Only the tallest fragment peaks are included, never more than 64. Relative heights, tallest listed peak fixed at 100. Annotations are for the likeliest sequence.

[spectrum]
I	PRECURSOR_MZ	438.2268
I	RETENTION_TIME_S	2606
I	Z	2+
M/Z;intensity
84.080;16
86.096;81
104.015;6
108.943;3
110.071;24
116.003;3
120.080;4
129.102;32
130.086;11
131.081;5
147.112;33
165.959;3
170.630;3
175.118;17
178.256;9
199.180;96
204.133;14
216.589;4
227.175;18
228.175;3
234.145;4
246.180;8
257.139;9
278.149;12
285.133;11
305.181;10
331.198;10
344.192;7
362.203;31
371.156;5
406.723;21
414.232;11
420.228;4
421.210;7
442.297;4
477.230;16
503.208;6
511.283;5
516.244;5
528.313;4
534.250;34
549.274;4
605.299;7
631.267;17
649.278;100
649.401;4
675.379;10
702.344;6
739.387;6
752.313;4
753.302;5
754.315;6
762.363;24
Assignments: 649.28 [y7], 199.18 [a2], 86.10 [imm(L/I)], 534.25 [y6], 147.11 [y1], 129.10 [y1-H2O], 362.20 [y4], 762.36 [y8], 227.18 [b2], 631.27 [y7-H2O], 477.23 [y5], 84.08 [imm(K-NH3)], 204.13 [y2], 130.09 [y1-NH3], 305.18 [y3], 344.19 [y4-H2O], 516.24 [y6-H2O]
Putative peptide: IIDGN(deam)GTGK
Assignment confidence: 0.99
Close rivals: none in contention
Elemental formula: C36H62N10O15 | Monoisotopic mass: 874.4396 Da | Error: -0.6 ppm | Matched intensity: 68% | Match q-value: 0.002 | Measured neutral mass: 874.439 Da

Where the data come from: Recorded for this sample: organism: Saccharomyces cerevisiae. The protein sample was treated with trypsin for digestion. Fragmentation used: HCD.